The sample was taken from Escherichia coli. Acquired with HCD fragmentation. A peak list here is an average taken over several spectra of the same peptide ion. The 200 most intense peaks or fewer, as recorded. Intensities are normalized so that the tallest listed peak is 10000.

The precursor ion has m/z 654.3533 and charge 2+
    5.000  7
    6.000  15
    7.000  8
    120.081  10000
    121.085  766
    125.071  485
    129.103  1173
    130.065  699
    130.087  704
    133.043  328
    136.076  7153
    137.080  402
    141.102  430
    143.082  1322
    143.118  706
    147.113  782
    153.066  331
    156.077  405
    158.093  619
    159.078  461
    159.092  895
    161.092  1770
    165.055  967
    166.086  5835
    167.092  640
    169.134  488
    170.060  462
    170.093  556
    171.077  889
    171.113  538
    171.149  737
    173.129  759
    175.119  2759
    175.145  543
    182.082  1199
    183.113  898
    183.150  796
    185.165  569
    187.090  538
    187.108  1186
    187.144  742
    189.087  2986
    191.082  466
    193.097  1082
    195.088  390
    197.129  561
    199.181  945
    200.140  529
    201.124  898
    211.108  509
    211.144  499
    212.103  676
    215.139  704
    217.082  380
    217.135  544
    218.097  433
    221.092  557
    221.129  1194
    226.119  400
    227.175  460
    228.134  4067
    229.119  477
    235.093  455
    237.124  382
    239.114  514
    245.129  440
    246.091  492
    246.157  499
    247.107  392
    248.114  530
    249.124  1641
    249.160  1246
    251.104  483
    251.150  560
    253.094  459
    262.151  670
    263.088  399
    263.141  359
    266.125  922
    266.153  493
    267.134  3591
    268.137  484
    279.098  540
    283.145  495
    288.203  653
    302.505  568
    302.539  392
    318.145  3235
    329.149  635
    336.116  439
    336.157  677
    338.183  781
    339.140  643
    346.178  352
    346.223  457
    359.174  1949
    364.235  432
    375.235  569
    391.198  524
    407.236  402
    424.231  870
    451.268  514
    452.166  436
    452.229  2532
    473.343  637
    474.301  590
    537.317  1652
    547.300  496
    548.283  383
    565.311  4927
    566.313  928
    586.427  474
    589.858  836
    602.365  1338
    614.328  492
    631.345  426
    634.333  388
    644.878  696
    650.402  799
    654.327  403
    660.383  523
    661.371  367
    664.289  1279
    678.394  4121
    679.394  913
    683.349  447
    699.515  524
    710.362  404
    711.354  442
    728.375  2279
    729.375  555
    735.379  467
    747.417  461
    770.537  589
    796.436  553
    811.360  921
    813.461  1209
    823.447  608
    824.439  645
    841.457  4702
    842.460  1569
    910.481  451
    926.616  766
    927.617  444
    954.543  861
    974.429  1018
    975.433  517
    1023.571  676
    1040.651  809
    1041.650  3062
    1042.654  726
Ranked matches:
  INSHLLYISTF	secure
Chemical formula: C62H94N14O17 | From protein: NADH-quinone oxidoreductase subunit C/D (nuoC, P33599) | Protein's organism: Escherichia coli | Order not fixed by the main ion series: I1-N2, S3-H4
Peak annotations: 120.08 (Imm-F), 136.08 (Imm-Y), 166.09 (y1), 565.31 (b5), 841.46 (b7), 678.39 (b6), 228.13 (b2), 267.13 (y2), 189.09 (internal ST), 452.23 (b4), 161.09 (internal ST-CO), 537.32 (a5), 249.12 (y2-H2O), 842.46 (b7 M+1), 813.46 (a7), 199.18 (internal LL-CO), 566.31 (b5 M+1), 679.39 (b6 M+1), 201.12 (internal IS), 183.11 (internal IS-H2O), 171.08 (internal ST-H2O), 424.23 (a4), 954.54 (b8), 650.40 (a6), 338.18 (internal SHL), 121.09 (Imm-F M+1), 173.13 (internal IS-CO), 336.16 (y3-H2O), 1023.57 (b9-H2O), 824.44 (b7-NH3), 339.14 (internal NSH), 167.09 (y1 M+1), 823.45 (b7-H2O), 251.15 (internal HL), 200.14 (a2), 660.38 (b6-H2O), 451.27 (internal SHLL), 211.11 (b2-NH3), 547.30 (b5-H2O), 268.14 (y2 M+1), 227.18 (internal LL), 364.24 (internal HLL), 137.08 (Imm-Y M+1), 548.28 (b5-NH3), 661.37 (b6-NH3)